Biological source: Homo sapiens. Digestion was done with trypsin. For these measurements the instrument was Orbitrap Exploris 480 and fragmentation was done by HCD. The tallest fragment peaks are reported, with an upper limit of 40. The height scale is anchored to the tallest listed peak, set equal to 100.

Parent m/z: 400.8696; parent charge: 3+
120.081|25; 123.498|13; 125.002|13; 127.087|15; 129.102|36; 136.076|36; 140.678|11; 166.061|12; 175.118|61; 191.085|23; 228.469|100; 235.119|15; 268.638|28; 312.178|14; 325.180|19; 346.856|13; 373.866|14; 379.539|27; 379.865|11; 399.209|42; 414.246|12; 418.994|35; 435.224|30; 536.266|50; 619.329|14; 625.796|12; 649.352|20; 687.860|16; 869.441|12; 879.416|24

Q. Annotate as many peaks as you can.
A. 175.118 is y1+ | 312.178 is y2+ | 399.209 is y3+ | 536.266 is y4+ | 268.638 is y4++ | 649.352 is y5+ | 325.180 is y5++ | 869.441 is y7+ | 435.224 is y7++ | 191.085 is a2+ | 379.539 is precursor-CH4SO+++ | 136.076 is Imm-Y

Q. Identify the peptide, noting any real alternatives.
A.
1) M(+15.99)AIGYLHSHR (confidence 99%)

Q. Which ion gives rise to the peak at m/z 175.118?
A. Identity of m/z 175.118: y1+ - the last residue (R), charge 1+.

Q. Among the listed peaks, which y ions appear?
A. y1, y2, y3, y4, y5 and y7.